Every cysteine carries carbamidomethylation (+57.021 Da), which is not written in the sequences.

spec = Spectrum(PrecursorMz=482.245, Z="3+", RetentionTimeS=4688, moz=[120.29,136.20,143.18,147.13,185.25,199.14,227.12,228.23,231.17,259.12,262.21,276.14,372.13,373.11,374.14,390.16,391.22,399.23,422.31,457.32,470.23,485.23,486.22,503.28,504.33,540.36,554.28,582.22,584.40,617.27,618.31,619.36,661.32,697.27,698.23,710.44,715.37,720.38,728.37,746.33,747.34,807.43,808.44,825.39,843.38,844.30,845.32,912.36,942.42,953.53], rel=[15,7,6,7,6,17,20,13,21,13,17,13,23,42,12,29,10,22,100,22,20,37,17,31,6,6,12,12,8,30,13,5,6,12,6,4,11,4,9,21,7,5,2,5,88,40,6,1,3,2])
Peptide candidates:
- QFNLVPEFAHDK: very strong, 99%
Mods: none | Molecular formula: C67H97N17O19 | Calculated monoisotopic mass: 1443.7147 Da | Backbone bonds with an ion: 10 of 11 | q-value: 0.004 | Measured neutral mass: 1443.713 Da
Marked peaks:
147.13	y1
259.12	b2-NH3
262.21	y2
276.14	b2
372.13	b3-H2O
373.11	b3-NH3
374.14	b3-NH3 13C
390.16	b3
391.22	b3 13C
399.23	y3
422.31	y7^2
470.23	y4
485.23	b4-H2O
503.28	b4
504.33	b4 13C
584.40	b5-H2O
617.27	y5
618.31	y5 13C
728.37	y6-H2O
746.33	y6
747.34	y6 13C
825.39	y7-H2O
843.38	y7
844.30	y7 13C
942.42	y8

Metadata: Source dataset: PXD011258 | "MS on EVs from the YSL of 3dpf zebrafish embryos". organism=Danio rerio. Sample details: material: extracellular vesicles. Protease for the digest: trypsin. The spectra come from LTQ Orbitrap, and fragmentation was by HCD. MS2 resolution: low (0.5 m/z tolerance).